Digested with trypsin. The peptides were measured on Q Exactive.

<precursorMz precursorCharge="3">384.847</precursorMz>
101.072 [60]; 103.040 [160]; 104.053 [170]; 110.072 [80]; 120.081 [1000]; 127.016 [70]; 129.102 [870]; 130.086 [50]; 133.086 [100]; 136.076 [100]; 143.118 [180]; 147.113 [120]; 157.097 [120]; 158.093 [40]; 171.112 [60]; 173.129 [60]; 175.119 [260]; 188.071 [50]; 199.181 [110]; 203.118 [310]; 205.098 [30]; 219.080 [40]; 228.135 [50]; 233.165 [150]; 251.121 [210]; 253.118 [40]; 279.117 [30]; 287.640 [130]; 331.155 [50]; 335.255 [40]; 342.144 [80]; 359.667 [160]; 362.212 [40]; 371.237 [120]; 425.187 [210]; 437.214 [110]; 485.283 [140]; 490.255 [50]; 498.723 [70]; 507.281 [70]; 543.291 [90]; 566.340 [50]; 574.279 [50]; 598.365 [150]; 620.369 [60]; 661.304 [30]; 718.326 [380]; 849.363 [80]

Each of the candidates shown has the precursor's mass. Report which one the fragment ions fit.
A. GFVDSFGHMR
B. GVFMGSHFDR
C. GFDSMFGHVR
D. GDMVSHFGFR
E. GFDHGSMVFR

(B)
Matching b and y ions: 4 for A, 11 for B, 2 for C, 1 for D and 2 for E.

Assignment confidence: 99%
Labelled peaks: 175.119: y1 | 437.214: y3 | 287.640: y4++ | 661.304: y5 | 331.155: y5++ | 718.326: y6 | 359.667: y6++ | 849.363: y7 | 425.187: y7++ | 498.723: y8++ | 157.097: b2 | 158.093: y1-NH3 | 129.102: a2 | 251.121: int FM-CO | 279.117: int FM | 104.053: immonium M | 110.072: immonium H | 120.081: immonium F